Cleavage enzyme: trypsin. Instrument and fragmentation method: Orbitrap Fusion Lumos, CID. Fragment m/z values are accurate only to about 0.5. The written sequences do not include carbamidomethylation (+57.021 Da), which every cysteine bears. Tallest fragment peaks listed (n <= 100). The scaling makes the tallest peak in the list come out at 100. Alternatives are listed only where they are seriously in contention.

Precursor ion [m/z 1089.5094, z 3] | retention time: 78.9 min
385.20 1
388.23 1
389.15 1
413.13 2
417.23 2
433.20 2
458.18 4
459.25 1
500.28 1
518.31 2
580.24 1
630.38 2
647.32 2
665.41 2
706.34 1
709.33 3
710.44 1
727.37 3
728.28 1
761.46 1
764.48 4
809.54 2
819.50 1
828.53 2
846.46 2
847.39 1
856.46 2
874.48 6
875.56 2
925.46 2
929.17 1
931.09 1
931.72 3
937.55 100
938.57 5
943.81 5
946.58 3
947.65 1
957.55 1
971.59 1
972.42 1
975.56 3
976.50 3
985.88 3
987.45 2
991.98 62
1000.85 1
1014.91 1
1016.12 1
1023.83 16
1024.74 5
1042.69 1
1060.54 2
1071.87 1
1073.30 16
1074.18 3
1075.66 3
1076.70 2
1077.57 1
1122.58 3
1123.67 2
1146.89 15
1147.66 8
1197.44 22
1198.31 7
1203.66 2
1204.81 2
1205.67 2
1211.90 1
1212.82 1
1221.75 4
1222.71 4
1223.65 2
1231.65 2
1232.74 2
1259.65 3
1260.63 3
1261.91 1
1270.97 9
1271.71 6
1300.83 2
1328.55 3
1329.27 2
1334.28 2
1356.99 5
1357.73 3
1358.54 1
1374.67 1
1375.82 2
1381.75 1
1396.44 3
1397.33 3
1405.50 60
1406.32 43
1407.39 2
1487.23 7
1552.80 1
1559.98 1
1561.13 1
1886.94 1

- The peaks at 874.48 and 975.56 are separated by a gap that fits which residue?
  Taking the difference yields 101.08, in agreement with threonine (T), residue mass 101.05.

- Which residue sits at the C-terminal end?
  K, that is, lysine.

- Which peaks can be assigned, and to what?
  y6 at 809.54; y7 +H at 946.58; y8 +E at 1075.66; y10 +LA at 1259.65; y16++ at 943.81; y17++ +C at 1023.83; y18++ +V at 1073.30; y19++ +F at 1146.89; y20++ +T at 1197.44; y21++ +F at 1270.97; y22++ +D at 1328.55; y23++ +G at 1356.99; y24++ +P at 1405.50; y24+++ at 937.55; b3 +FFY at 458.18; b6 +PGD at 727.37; b7 +F at 874.48; b8 +T at 975.56; b9 +F at 1122.58; b10 +V at 1221.75; y11-NH3 at 1357.73; y24-H2O++ at 1396.44; b6-H2O at 709.33; b10-H2O at 1203.66; b3 M+1 at 459.25; b6-H2O M+1 at 710.44; b6 M+1 at 728.28; b7 M+1 at 875.56; y7 M+1 at 947.65; y8 M+1 at 1076.70; b9 M+1 at 1123.67; b10 M+1 at 1222.71; y10 M+1 at 1260.63; y11-NH3 M+1 at 1358.54

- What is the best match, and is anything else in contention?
  1) FFYPGDFTFVCPTELADLAEHYEELQK	0.99

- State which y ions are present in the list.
  y6, y7, y8, y10, y16, y17, y18, y19, y20, y21, y22, y23 and y24.

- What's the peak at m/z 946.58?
  That peak, m/z 946.58, is y7: the last 7 residues (HYEELQK), charge 1+.

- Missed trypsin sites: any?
  Missed sites: 0.

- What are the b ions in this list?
  b3, b6, b7, b8, b9 and b10.